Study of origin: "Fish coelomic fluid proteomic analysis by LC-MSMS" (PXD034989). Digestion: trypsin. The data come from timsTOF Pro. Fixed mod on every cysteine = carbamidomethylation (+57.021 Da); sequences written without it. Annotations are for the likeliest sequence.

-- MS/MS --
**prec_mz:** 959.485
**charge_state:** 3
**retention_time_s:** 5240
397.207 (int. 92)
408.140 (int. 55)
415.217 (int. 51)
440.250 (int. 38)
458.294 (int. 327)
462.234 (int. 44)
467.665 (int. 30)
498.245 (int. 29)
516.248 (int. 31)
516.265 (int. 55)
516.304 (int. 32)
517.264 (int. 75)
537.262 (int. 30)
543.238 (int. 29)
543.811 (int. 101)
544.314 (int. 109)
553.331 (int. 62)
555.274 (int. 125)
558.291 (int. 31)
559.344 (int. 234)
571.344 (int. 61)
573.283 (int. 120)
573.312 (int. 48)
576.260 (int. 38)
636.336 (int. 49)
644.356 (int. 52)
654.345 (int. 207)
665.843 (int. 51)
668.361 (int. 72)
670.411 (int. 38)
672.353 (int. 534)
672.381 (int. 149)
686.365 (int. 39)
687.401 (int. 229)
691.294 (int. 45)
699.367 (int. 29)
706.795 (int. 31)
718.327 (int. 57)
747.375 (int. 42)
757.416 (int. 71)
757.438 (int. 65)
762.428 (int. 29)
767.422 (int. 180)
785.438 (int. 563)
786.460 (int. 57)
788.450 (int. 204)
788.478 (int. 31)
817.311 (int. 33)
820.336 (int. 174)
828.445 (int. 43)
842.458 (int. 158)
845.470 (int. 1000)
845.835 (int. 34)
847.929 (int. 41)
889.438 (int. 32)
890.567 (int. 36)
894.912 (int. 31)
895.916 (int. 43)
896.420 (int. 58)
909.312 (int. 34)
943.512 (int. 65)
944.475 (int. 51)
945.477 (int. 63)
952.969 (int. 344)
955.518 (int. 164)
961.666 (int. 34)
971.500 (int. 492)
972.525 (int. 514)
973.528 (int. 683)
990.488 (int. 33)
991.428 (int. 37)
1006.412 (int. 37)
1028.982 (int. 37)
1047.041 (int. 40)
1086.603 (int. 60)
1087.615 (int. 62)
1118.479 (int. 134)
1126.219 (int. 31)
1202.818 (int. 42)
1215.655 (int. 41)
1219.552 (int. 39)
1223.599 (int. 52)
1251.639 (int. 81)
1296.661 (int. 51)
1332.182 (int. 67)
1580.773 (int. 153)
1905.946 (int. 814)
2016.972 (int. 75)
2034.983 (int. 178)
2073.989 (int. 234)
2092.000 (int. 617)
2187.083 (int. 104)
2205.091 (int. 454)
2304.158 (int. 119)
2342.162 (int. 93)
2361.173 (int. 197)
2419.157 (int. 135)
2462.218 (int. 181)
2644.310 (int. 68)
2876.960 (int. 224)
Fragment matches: y4 (458.294), y5 (559.344), y6 (687.401), y7 (788.450), y8 (845.470), y9 (973.528), y10 (1086.603), y10^2 (543.811), y11 (1215.655), y12^2 (665.843), y13^2 (747.375), y14 (1580.773), y17 (1905.946), y18 (2034.983), y19 (2092.000), y20 (2205.091), y21 (2304.158), y22 (2361.173), y23 (2462.218), b4 (415.217), b5 (516.265), b6 (573.283), b7 (672.353), b8 (785.438), b9 (842.458), b10 (971.500), b13 (1296.661), b23 (2419.157), y8-17 (828.445), y9-18 (955.518), y17-18^2 (944.475), y18-18 (2016.972), y19-18 (2073.989), y20-18 (2187.083), y25-18 (2644.310), b4-18 (397.207), b6-18 (555.274), b7-18 (654.345), b8-18 (767.422), a7 (644.356), a8 (757.438), a10 (943.512), internal-YDE (408.140), internal-PDISY (576.260), internal-PDISYD (691.294), y10^2 isotope (544.314), y10 isotope (1087.615)
Interpretation: DVSLTGVLGEPDISYDEIQGTQTPTLK (firm)
Modified residues: none | Chemical formula: C125H202N30O47 | Bonds covered: 18 of 26 | Precursor neutral mass: 2875.433 Da | Residues the ladder does not order: D1-L4, P11-I13, P24-K27